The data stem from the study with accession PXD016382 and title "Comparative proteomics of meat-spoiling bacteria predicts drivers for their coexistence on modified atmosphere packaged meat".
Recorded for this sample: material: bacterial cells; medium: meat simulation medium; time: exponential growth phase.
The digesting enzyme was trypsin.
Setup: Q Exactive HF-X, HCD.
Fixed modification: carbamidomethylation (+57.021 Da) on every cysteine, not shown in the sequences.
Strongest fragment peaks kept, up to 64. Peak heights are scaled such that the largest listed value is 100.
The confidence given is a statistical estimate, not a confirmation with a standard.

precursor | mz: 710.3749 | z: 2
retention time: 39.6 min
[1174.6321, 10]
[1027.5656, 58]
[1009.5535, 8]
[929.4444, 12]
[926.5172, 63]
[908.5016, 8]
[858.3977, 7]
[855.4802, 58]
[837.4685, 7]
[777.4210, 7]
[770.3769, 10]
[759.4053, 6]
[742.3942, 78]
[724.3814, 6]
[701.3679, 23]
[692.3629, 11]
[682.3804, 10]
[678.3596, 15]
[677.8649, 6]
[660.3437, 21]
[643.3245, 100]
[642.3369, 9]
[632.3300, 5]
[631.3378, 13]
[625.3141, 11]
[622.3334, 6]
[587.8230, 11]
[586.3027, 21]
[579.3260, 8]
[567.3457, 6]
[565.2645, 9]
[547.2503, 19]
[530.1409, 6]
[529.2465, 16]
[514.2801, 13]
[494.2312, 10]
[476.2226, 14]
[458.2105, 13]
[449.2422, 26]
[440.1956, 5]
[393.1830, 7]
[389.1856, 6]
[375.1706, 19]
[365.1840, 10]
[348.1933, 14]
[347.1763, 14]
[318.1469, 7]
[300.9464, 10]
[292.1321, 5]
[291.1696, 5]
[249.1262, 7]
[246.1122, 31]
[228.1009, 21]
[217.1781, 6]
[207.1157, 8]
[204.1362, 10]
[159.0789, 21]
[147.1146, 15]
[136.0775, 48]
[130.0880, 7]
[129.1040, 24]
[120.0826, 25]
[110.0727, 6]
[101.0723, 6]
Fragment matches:
110.0727	imm H
120.0826	imm F
129.1040	y(1)-H2O
130.0880	y(1)-NH3
147.1146	y(1)
159.0789	b(2)
204.1362	y(2)
228.1009	b(3)-H2O
246.1122	b(3)
249.1262	int. FT
291.1696	y(3)
292.1321	int. GSF
348.1933	y(4)
365.1840	a(4)
375.1706	b(4)-H2O
393.1830	b(4)
449.2422	y(5)
476.2226	b(5)-H2O
494.2312	b(5)
565.2645	b(6)
586.3027	y(6)
587.8230	y(12)^2
622.3334	y(13)-H2O^2
625.3141	y(7)-H2O
631.3378	y(13)^2
643.3245	y(7)
660.3437	b(7)-H2O
678.3596	b(7)
701.3679	prec-H2O^2
724.3814	y(8)-H2O
742.3942	y(8)
759.4053	b(8)-H2O
777.4210	b(8)
837.4685	y(9)-H2O
855.4802	y(9)
908.5016	y(10)-H2O
926.5172	y(10)
1009.5535	y(11)-H2O
1027.5656	y(11)
1174.6321	y(12)
Candidate peptides:
1. TGSFTALVGHTGSGK - 99%
Formula: C61H98N18O21
Precursor error: +14.0 ppm
Explained intensity: 76%
Backbone bonds with an ion: 13 of 14
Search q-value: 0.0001
Organism: Carnobacterium maltaromaticum
Neutral mass: 1418.735 Da
Order not shown by the fragments: T1-G2